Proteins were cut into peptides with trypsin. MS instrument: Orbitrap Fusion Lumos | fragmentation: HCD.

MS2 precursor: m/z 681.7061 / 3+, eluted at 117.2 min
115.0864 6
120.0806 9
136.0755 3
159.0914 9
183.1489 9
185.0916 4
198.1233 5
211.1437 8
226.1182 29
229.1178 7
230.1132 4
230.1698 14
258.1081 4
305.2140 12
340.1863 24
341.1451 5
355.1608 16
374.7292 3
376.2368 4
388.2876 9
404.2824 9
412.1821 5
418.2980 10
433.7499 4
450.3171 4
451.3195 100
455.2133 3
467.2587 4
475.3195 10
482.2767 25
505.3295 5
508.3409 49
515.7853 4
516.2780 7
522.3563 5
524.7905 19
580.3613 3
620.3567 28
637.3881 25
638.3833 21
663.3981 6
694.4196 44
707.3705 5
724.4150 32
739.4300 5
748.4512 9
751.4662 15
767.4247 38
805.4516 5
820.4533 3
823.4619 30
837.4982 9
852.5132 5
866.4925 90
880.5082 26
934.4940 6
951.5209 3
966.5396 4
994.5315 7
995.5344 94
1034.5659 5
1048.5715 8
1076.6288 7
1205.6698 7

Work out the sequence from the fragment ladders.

The precursor ion at m/z 681.7061 carries charge 3+, so its neutral mass is 2042.096 Da.

From a start of water plus a proton (19.018), the y ions read from the C-terminal end:
y1 451.3195: +432.3017 = K(+304.21)
y3 694.4196: +243.1001 = a gap consistent with D + Q, or E + N, or G + W
y4 823.4619: +129.0423 = E
y5 951.5209: +128.0590 = Q
y6 1048.5715: +97.0506 = P
Mass difference, last y ion to MH+: 994.53 = a stretch that the mass alone does not identify

b ions: N-terminus first, starting mass one proton (1.007):
b1 418.2980: +417.2907 = L/I with the terminal +304.21
b2 505.3295: +87.0315 = S
b3 620.3567: +115.0272 = D
b4 767.4247: +147.0680 = F
b5 880.5082: +113.0835 = L/I
b6 995.5344: +115.0262 = D

Sequence with mass gaps: (+304.21)-LSDFLDPQE{243.1001}K(+304.21). Read L as L or I.

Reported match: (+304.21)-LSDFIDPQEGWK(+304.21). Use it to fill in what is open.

GW accounts for the 243.1001 gap (calc. 243.101).
The whole peptide comes to 2042.097 Da, against 2042.096 measured.

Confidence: 0.99
Interpreted peaks:
mz,ion
120.08,immonium F
159.09,immonium W
198.12,internal PQ-CO
226.12,internal PQ
229.12,internal ID
230.11,internal QE-CO
258.11,internal QE
305.21,intact tag
341.15,internal DPQ
355.16,internal PQE
412.18,internal PQEG
418.30,b1
451.32,y1
467.26,y5-H2O++
505.33,b2
515.79,y6-H2O++
516.28,y6-NH3++
524.79,y6++
620.36,b3
694.42,y3
739.43,a4
767.42,b4
805.45,y4-H2O
823.46,y4
852.51,a5
880.51,b5
934.49,y5-NH3
951.52,y5
995.53,b6
1048.57,y6
Further peaks fit a co-eluting peptide: (+304.21)-VAYLDPLELSEGK(+304.21) [z=3] - b2 475.32, y2 508.34, b3 638.38, y4 724.42, b4 751.47, y5 837.50, b5 866.49, y6 966.54, b7 1076.63, b8 1205.67